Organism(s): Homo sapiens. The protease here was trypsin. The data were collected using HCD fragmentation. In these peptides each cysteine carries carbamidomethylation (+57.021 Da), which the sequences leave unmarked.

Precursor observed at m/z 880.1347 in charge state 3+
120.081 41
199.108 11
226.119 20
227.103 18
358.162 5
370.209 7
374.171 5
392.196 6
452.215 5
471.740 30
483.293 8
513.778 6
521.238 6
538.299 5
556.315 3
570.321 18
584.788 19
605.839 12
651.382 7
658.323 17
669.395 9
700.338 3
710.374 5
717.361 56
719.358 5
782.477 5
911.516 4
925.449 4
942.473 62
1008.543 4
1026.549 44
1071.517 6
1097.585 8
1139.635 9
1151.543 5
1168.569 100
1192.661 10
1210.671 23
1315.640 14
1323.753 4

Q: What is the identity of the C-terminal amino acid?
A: Lysine, K.

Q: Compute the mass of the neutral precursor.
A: 2637.382 Da = 3 × (m/z − 1.00728).

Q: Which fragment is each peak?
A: 392.20 y3 +NMK; 521.24 y4 +E; 717.36 y6 +PV; 942.47 y8 +PQ; 471.74 y8²⁺; 1071.52 y9 +E; 1168.57 y10 +P; 584.79 y10²⁺; 1315.64 y11 +F; 658.32 y11²⁺; 370.21 b4; 483.29 b5 +L; 570.32 b6 +S; 669.40 b7 +V; 782.48 b8 +L; 911.52 b9 +E; 1026.55 b10 +D; 1139.64 b11 +L; 1210.67 b12 +A; 1323.75 b13 +L; 700.34 y6-NH3; 925.45 y8-NH3; 1151.54 y10-NH3; 651.38 b7-H2O; 1008.54 b10-H2O; 1192.66 b12-H2O; 199.11 internal PE-CO; 226.12 internal PQ; 227.10 internal PE; 358.16 internal LED; 374.17 internal FPE; 452.22 internal PEPQ; 120.08 imm F

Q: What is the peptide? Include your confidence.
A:
1) IGAQLSVLEDLALFPEPQPVENMK (99%)

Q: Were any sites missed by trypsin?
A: No, none.

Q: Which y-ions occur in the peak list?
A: y3, y4, y6, y8, y9, y10 and y11.

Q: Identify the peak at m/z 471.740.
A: The peak at m/z 471.740 is the ion y8²⁺, which here means the last 8 residues (PQPVENMK), charge 2+.